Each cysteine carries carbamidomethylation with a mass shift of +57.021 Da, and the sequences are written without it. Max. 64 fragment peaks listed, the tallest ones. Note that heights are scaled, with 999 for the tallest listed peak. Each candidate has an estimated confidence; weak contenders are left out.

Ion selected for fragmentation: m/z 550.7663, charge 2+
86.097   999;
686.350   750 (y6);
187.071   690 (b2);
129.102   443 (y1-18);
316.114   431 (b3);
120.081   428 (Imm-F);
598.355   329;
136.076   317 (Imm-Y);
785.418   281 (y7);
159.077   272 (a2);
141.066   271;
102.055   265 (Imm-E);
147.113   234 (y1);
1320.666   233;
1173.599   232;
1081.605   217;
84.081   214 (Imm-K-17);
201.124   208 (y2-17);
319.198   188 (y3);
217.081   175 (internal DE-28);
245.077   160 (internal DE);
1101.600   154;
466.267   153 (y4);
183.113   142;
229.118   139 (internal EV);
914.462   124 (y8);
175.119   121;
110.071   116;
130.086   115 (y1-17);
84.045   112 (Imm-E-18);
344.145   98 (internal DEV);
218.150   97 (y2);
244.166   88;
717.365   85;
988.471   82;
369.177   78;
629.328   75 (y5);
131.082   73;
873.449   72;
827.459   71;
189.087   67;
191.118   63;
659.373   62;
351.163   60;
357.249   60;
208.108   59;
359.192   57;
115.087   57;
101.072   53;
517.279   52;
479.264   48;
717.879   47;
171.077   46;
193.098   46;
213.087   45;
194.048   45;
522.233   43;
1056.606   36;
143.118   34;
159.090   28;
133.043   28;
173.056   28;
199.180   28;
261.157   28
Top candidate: ADEVGYFTAK (near certain, 99%)
Calculated monoisotopic mass: 1099.5186 Da
Explained intensity: 57%
Peptide ends: one end was not made by the enzyme

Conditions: In terms of species, the sample is from Nematostella vectensis. The digesting enzyme was trypsin. Measurements were performed with Q Exactive as the instrument. Fragments with a clear isotope pattern were recalculated as singly charged ions.